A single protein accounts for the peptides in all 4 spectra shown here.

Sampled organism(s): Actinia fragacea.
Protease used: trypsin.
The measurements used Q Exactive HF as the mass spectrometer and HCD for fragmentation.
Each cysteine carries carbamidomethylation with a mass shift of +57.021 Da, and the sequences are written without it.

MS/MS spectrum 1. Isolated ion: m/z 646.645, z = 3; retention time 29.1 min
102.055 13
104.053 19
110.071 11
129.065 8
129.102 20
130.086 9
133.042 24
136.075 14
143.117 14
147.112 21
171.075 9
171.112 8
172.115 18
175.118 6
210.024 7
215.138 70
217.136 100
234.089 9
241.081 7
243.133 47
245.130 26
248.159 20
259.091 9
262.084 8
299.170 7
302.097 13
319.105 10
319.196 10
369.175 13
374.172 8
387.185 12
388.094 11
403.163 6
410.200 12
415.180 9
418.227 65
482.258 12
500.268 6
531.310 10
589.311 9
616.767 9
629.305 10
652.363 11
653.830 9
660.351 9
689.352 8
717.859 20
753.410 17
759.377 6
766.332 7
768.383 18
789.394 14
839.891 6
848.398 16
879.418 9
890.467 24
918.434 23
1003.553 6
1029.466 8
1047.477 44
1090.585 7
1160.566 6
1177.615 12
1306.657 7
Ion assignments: y1 +K (147.11); y2 +T (248.16); y3 +A (319.20); y4 +Y (482.26); y6 +GI (652.36); y7 +T (753.41); y8 +H (890.47); y9 +I (1003.55); y10 +S (1090.59); y11 +S (1177.62); y11++ (589.31); y12 +E (1306.66); y12++ (653.83); y13++ +A (689.35); y14++ +G (717.86); y15++ +T (768.38); y16++ +C (848.40); b2 +IE (243.13); b3 +C (403.16); y1-H2O (129.10); y1-NH3 (130.09); y15-H2O++ (759.38); y16-NH3++ (839.89); a2 (215.14); internal CTG (319.11); immonium E (102.06); immonium H (110.07); immonium C(cam) (133.04); immonium Y (136.08)
ID: IECTGAESSIHTGIYATK
Match confidence: 0.99
Not ruled out: none in contention

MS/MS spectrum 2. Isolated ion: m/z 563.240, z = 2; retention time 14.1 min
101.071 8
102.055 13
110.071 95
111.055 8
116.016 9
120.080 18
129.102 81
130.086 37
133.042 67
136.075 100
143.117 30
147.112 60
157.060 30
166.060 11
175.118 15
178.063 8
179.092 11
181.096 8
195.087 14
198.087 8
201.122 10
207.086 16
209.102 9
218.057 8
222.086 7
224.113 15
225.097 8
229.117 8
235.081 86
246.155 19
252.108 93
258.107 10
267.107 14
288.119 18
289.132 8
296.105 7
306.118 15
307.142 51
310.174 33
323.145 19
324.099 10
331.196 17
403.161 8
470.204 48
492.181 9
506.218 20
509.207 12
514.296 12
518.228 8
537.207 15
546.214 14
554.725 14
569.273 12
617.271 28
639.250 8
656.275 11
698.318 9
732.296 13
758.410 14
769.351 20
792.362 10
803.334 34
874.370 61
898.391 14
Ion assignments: y1 +K (147.11); y2 +Y (310.17); y3 +C (470.20); y4 +F (617.27); y5 +D (732.30); y6 +A (803.33); y7 +A (874.37); y8++ +H (506.22); b2 +NH (252.11); b3 +A (323.15); b5 +AD (509.21); b6 +F (656.28); y1-H2O (129.10); y1-NH3 (130.09); b2-NH3 (235.08); b3-NH3 (306.12); b5-NH3 (492.18); b6-NH3 (639.25); a2 (224.11); precursor-NH3++ (554.73); internal HA (209.10); internal AAD (258.11); internal CY-CO (296.11); internal CY (324.10); immonium H (110.07); immonium F (120.08); immonium C(cam) (133.04); immonium Y (136.08)
ID: NHAADFCYK
Match confidence: 0.99
Not ruled out: none in contention

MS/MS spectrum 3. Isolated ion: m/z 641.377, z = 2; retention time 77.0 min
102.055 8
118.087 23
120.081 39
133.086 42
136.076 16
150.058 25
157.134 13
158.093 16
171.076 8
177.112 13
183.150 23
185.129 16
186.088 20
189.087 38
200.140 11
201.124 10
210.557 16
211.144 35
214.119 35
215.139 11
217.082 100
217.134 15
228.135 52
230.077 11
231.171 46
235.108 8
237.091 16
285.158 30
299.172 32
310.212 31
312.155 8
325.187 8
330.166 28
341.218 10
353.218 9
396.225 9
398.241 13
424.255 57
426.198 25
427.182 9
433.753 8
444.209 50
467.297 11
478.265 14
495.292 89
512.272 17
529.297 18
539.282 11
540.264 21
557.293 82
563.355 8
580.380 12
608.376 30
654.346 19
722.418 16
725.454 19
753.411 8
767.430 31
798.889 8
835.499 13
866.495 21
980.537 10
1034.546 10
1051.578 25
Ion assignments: y1 +V (118.09); y2 +L (231.17); y7 (725.45); b2 +SE (217.08); b3 +I (330.17); b4 +N (444.21); b5 +L (557.29); b6 +P (654.35); b7 +I (767.43); b8 +V (866.50); b9 +N (980.54); b10 +A (1051.58); y4-H2O (398.24); b3-H2O (312.16); b4-H2O (426.20); b4-NH3 (427.18); b5-H2O (539.28); b5-NH3 (540.26); b10-NH3 (1034.55); a2 (189.09); a5 (529.30); internal VNA (285.16); internal NAL (299.17); internal PIV (310.21); internal NLP (325.19); internal INL (341.22); internal PIVN (424.26); internal PIVNA (495.29); internal PIVNAL (608.38); immonium E (102.06)
ID: SEINLPIVNALV
Match confidence: 0.99
Not ruled out: none in contention

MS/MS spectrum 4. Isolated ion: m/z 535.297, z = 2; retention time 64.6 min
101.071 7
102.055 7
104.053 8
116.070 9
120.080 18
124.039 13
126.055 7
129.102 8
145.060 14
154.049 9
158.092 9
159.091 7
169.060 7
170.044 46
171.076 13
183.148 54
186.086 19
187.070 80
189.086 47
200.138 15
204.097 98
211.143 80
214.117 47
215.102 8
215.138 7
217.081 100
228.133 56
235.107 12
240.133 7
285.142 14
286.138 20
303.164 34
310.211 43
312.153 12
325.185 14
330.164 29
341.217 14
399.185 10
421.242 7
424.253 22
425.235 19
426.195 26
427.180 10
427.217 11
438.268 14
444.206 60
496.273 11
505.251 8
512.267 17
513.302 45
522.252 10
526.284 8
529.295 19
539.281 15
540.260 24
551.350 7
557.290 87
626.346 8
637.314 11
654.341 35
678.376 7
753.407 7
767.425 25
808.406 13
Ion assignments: y2 +NA (204.10); y3 +V (303.16); y5 +PI (513.30); b2 +SE (217.08); b3 +I (330.16); b4 +N (444.21); b5 +L (557.29); b6 +P (654.34); b7 +I (767.43); y2-H2O (186.09); y2-NH3 (187.07); y3-NH3 (286.14); y5-NH3 (496.27); b3-H2O (312.15); b4-H2O (426.20); b4-NH3 (427.18); b5-H2O (539.28); b5-NH3 (540.26); b6-NH3 (637.31); a2 (189.09); a5 (529.30); a6 (626.35); internal LP-CO (183.15); internal IN-CO (200.14); internal LP (211.14); internal VN (214.12); internal IN (228.13); internal PIV (310.21); internal NLP (325.19); internal INL (341.22); internal PIVN (424.25); internal INLP (438.27); immonium E (102.06)
ID: SEINLPIVNA
Match confidence: 0.99
Not ruled out: none in contention

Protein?
Sorbitol dehydrogenase (LOC116290256, A0A6P8HKA1, Actinia tenebrosa).

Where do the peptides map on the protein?
NHAADFCYK (131-139), IECTGAESSIHTGIYATK (245-262), SEINLPIVNA (275-284), SEINLPIVNALV (275-286).

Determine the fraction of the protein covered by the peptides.
They cover 11% of the protein, 39 of its 351 residues.